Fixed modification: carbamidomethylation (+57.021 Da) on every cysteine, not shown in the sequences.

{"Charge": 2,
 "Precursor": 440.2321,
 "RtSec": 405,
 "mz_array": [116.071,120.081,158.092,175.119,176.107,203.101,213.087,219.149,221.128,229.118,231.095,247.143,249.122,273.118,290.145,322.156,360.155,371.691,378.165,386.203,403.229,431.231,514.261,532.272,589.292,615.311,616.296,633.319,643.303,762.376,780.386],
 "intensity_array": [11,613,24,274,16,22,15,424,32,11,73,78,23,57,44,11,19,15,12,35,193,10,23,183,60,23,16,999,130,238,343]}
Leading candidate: VFTEIDR
Chance of being right: 0.99
Other contenders: none
Elemental formula: C39H62N10O13
Mass error: -0.2 ppm
Observed mass: 878.450 Da
Stretches of unproven order: none
Interpreted peaks: y1 = 175.12; y2 = 290.15; y3 = 403.23; y4 = 532.27; y5 = 633.32; y6 = 780.39; b2 = 247.14; y1-NH3 = 158.09; y2-NH3 = 273.12; y3-NH3 = 386.20; y4-H2O = 514.26; y5-H2O = 615.31; y5-NH3 = 616.30; y6-H2O = 762.38; a2 = 219.15; int TE-CO = 203.10; int TE-H2O = 213.09; int FT-CO = 221.13; int ID = 229.12; int TE = 231.10; int FT = 249.12; int FTE-H2O = 360.16; int FTE = 378.17; Imm-F = 120.08

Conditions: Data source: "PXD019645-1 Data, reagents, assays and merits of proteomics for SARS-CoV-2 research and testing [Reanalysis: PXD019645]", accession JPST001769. The digestion used trypsin. The mass spectrometer was Orbitrap Fusion Lumos.